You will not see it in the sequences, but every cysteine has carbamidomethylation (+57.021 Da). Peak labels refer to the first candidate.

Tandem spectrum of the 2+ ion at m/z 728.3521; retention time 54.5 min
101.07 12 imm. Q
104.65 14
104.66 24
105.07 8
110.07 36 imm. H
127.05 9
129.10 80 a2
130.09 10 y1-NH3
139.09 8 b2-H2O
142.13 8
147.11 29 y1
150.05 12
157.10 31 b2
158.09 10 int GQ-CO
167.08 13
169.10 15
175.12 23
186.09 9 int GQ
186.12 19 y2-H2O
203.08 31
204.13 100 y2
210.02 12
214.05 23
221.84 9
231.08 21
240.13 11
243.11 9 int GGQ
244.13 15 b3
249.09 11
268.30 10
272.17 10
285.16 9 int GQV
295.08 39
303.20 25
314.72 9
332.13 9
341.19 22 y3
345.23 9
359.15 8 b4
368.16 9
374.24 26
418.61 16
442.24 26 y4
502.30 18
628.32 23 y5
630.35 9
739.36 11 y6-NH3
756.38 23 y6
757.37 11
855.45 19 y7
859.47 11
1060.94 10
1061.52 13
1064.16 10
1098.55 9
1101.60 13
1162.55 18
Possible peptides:
1. VGSDGGQVQWTHGK: 99%
Modified residues: none | Formula: C62H94N20O21 | Theoretical neutral mass: 1454.6902 Da | Precursor mass error: -0.4 ppm | Protein match: NlpB/DapX lipoprotein domain protein (L490_1485, A0ABR4RCK1) | Taxon: Bordetella bronchiseptica | Order not shown by the fragments: V1-G2, G5-Q7
Looks chimeric with: M[+15.9949]M[+15.9949]TSDTQQGAAVGK/2 at m/z 728.82, with b2 295.08, y3 303.20, y4 374.24, y6 502.30, y9 859.47, y11 1061.52

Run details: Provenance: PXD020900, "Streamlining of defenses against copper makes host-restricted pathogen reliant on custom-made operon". Material from Bordetella bronchiseptica was analysed. Sample details: material: cells; medium: Stainer-Scholte medium. Proteins were digested with trypsin. Instrument: Q Exactive.